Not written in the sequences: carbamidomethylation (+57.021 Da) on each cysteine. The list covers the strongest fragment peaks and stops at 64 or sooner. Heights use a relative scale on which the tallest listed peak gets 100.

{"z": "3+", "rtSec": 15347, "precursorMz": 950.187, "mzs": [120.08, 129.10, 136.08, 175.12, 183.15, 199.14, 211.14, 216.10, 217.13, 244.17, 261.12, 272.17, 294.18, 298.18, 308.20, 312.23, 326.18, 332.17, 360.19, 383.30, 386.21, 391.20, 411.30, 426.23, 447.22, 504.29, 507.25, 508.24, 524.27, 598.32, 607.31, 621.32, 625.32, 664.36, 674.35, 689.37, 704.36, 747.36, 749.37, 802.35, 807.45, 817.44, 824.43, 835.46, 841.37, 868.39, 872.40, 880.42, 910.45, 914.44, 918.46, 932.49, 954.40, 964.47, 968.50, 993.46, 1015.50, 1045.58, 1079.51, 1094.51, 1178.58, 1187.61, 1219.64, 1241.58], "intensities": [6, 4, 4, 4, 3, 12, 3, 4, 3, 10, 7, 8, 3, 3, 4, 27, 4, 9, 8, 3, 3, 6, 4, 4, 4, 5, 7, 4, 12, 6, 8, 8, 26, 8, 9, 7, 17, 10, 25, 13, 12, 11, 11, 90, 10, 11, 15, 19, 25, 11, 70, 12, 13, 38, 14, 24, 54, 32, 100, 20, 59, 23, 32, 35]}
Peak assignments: 244.17 (y2 +PK) | 391.20 (y3 +M(ox)) | 504.29 (y4 +L) | 689.37 (y6 +NA) | 964.47 (y9 +TSS) | 1079.51 (y10 +D) | 1178.58 (y11 +V) | 1219.64 (y23 2+) | 199.14 (b2 +VV) | 312.23 (b3 +L) | 411.30 (b4 +V) | 129.10 (y1-H2O) | 383.30 (a4) | 294.18 (int VPP) | 298.18 (int PLS) | 308.20 (int PPL) | 426.23 (int PISQ) | 524.27 (int PPLSE) | 625.32 (int PPLSET)
Peptide: VVLVPPLSETPLPISQVDTSSNALM(ox)PK (high, 90%)
PTMs: oxidation on M25
Molecular formula: C127H214N30O41S
Intensity explained: 34%
Bonds covered: 10 of 26
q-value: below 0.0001
Source protein: Bacterial alpha-2-macroglobulin MG10 domain-containing protein (BN1205_038390, B9QNR2)
Organism: Toxoplasma gondii
Stretches of unproven order: P5-Q16, T19-S21, N22-A23, P26-K27

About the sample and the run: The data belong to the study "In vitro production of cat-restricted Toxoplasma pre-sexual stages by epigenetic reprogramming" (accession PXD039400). Organisms in this study: Homo sapiens and Toxoplasma gondii RH. Recorded for this sample: strain: RH AP2XII-1 mAID / AP2XI-2 mAID; material: infected human foreskin fibroblast cells; genotype: AP2XII-1 and AP2XI-2 conditional double knockdown (auxin-inducible degron); treatment: indole-3-acetic acid (AP2 depletion); time: 48 h; medium: DMEM with 10% fetal bovine serum. Proteins were cut into peptides with trypsin. Instrument used: Q Exactive HF.